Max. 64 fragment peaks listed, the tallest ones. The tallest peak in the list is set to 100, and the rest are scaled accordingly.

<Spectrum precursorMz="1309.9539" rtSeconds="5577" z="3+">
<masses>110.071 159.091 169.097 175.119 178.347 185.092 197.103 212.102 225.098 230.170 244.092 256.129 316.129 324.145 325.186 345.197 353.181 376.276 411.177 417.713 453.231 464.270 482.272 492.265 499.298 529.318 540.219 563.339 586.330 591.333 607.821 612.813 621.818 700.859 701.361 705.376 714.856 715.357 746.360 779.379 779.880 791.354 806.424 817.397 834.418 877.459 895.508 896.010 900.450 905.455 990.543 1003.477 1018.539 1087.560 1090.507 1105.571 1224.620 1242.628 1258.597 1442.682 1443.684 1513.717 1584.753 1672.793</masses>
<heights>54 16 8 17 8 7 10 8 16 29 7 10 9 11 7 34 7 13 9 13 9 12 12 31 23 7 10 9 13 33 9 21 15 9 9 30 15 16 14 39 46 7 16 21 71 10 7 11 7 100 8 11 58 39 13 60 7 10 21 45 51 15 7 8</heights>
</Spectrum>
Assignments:
  905.46 b6
  834.42 b5
  1105.57 b8
  1018.54 b7
  110.07 H immonium
  1443.68 y13 isotope
  779.88 b11(2+) isotope
  1442.68 y13
  779.38 b11(2+)
  1087.56 b8-18
  345.20 b1
  591.33 b3
  492.27 b2
  705.38 b4
  230.17 whole tag
  499.30 y4
  1258.60 y11
  817.40 y7
  612.81 b9-18(2+)
  175.12 y1
  806.42 a5
  225.10 internal-SH
  715.36 b10(2+) isotope
  159.09 W immonium
  714.86 b10(2+)
  1513.72 y14
  621.82 b9(2+)
  746.36 y6
  1090.51 y9
  586.33 y5
  482.27 y4-17
  464.27 a2
  1003.48 y8
  324.15 internal-HW
  256.13 internal-APS
  877.46 a6
  1242.63 b9
  197.10 internal-SH-28
  540.22 internal-SHWE
  411.18 internal-SHW
  316.13 internal-WE
  563.34 a3
  169.10 internal-AP
  212.10 internal-PN
  990.54 a7
  1224.62 b9-18
  1584.75 y15
  353.18 internal-APSP
  244.09 internal-NE
  185.09 internal-PS
  325.19 internal-PNL
Candidate: [+229.1629]-DFVNEAISHWELQSEGGQSAAPSPASWAC[+57.0215]SPNLR (99%)
Mods: a TMT 6/10/11-plex tag on the N-terminus and carbamidomethylation on C29
Chemical formula: C168[13C]4H256N47[15N]O56S
Precursor error: -2.2 ppm
Bonds covered: 22 of 33
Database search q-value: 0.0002
Organism: Homo sapiens
Order not shown by the fragments: L12-S19, P22-S23, P24-A25, P31-L33

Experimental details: Organisms in this study: Homo sapiens and Mus musculus. Recorded for this sample: material: patient-derived xenograft tumor; clinical group: ER-positive breast cancer; fraction: 05. Proteins were subjected to digestion with trypsin. How were the spectra acquired? On LTQ Orbitrap, using HCD.